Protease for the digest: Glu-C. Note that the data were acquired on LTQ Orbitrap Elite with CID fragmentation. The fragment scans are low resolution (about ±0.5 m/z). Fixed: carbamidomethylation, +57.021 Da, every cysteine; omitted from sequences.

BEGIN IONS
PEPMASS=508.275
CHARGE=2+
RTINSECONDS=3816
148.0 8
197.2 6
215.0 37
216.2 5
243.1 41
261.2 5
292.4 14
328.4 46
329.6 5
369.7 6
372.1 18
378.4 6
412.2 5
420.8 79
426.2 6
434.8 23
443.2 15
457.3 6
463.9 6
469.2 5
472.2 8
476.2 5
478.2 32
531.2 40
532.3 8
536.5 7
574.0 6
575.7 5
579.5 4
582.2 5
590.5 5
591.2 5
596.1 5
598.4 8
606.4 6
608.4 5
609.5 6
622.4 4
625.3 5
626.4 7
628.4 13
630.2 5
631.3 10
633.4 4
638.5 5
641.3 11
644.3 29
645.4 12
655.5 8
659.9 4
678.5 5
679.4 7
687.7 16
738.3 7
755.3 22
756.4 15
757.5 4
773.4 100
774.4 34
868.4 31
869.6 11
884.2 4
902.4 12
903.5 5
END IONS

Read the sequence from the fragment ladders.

Precursor m/z 508.275, charge 2+, neutral mass 1014.535 Da.

y ions read from the C-terminal end; the starting point is water plus a proton (19.018):
y1 148.0: +129.0 = E
y? 531.2: +383.2 = a stretch of undetermined residues
y? 644.3: +113.1 = L/I
y? 773.4: +129.1 = E
y? 902.4: +129.0 = E
End of the y ladder to MH+: 113.1 = L/I

b ladder, starting at 1.007 for a proton, read from the N-terminus:
b2 243.1: +242.1 = perhaps E + L/I, or K/Q + N (order unknown)
b3 372.1: +129.0 = E
b5 641.3: +269.2 = perhaps L/I + R (order unknown)
b6 755.3: +114.0 = N
b7 868.4: +113.1 = L/I
Whole peptide (MH+, less water) minus the last b ion: 129.1 = E

The complement of y 531.2 lies 156.0 from b 641.3: R

We match the spectrum to LEEIRNLE, calculated mass 1014.535 Da. Telling L from I takes more than these masses.

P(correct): 99%
Identified fragments: 148.0 y_1, 215.0 a_2, 243.1 b_2, 372.1 b_3, 434.8 b_7^2, 531.2 y_4, 532.3 y_4 iso1, 641.3 b_5, 644.3 y_5, 645.4 y_5 iso1, 738.3 b_6-NH3, 755.3 b_6, 773.4 y_6, 774.4 y_6 iso1, 868.4 b_7, 869.6 b_7 iso1, 902.4 y_7, 903.5 y_7 iso1